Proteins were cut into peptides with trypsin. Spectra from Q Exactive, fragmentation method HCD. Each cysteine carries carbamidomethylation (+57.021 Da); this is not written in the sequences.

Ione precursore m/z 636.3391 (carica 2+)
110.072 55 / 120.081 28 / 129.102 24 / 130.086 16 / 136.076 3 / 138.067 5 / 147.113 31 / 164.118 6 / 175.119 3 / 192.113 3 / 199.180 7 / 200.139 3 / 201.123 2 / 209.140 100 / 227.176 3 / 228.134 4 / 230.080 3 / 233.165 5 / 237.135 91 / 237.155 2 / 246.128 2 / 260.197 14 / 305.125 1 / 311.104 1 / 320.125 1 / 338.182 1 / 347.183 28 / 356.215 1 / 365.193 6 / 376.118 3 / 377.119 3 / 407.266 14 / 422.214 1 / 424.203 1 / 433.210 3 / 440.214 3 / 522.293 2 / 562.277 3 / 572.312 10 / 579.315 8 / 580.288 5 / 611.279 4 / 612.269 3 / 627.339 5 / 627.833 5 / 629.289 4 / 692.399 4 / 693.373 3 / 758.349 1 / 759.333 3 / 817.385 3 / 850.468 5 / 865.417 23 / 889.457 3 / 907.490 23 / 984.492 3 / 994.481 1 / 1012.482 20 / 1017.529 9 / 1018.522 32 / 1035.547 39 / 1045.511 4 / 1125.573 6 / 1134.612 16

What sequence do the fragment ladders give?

The precursor appears at m/z 636.3391 with charge 2+; its neutral mass is 1270.664 Da.

Beginning at water plus a proton (19.018), read the y ions from the C-terminus:
y1 147.113: +128.095 = K
y2 260.197: +113.084 = L/I
y3 407.266: +147.069 = F
y4 522.293: +115.027 = D
y5 579.315: +57.022 = G
y6 692.399: +113.084 = L/I
y8 850.468: +158.069 = tentatively A + S, or G + T, order unknown
y9 907.490: +57.022 = G
y10 1035.547: +128.057 = Q
y11 1134.612: +99.065 = V
The whole peptide (MH+) lies 137.06 above the last y ion, matching H

b-ion ladder, read starting at the N-terminus, from a single proton (1.007):
b2 237.135: +236.128 = tentatively H + V, order unknown
b3 365.193: +128.058 = Q
b4 422.214: +57.021 = G
b6 580.288: +158.074 = tentatively A + S, or G + T, order unknown
b7 693.373: +113.085 = L/I
b9 865.417: +172.044 = tentatively D + G, order unknown
b10 1012.482: +147.065 = F
b11 1125.573: +113.091 = L/I
MH+ minus water minus the last b ion: 128.09 = K

These singly charged ions give only part of the sequence: HVQG[gap 158.074]LGDFLK. Mass does not tell L from I, so L stands for either.

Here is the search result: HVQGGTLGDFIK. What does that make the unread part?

Gap 158.074 -> GT (158.069)
Total: 1270.667 Da calculated, 1270.664 Da from the precursor.

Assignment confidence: firm
Fragment annotation:
ion	m/z
y1	147.113
y2	260.197
y3	407.266
y4	522.293
y5	579.315
y6	692.399
y8	850.468
y9	907.490
y10	1035.547
y11	1134.612
b2	237.135
b3	365.193
b4	422.214
b6	580.288
b7	693.373
b9	865.417
b9++	433.210
b10	1012.482
b11	1125.573
y1-H2O	129.102
y1-NH3	130.086
y10-H2O	1017.529
y10-NH3	1018.522
b6-H2O	562.277
b7-H2O++	338.182
b9-H2O++	424.203
b10-H2O	994.481
a2	209.140
a10	984.492
precursor-H2O++	627.339
precursor-NH3++	627.833
VQ-CO internal	200.139
VQ internal	228.134
GDF internal	320.125
imm(H)	110.072
imm(F)	120.081